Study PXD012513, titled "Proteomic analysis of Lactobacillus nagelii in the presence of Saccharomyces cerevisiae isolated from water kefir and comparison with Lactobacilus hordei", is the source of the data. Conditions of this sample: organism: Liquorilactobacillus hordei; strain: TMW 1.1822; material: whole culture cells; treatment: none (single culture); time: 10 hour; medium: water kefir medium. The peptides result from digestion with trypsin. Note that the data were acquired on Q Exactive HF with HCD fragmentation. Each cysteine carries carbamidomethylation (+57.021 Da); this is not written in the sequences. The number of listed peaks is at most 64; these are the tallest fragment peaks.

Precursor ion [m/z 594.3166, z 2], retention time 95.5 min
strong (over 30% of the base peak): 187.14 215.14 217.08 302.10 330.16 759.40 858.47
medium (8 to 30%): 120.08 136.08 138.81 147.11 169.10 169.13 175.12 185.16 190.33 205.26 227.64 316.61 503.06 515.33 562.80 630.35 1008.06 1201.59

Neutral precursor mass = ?
Result 1186.619 Da; calc: (m/z − 1.00728) × 2.

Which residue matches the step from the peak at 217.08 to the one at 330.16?
They sit 113.08 apart, and that matches leucine or isoleucine (L/I) (residue mass 113.08).

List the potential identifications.
TDLVEDLRNI 0.99

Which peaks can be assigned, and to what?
[(217.08, "b2"), (330.16, "b3"), (515.33, "y4"), (630.35, "y5"), (759.40, "y6"), (858.47, "y7")]

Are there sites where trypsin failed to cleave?
1; cleavage was missed after R8.

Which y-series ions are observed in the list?
y4, y5, y6 and y7.

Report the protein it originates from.
2,3,4,5-tetrahydropyridine-2,6-dicarboxylate N-acetyltransferase (dapH, A0A3Q8CT70, Liquorilactobacillus hordei), residues 227 to 236.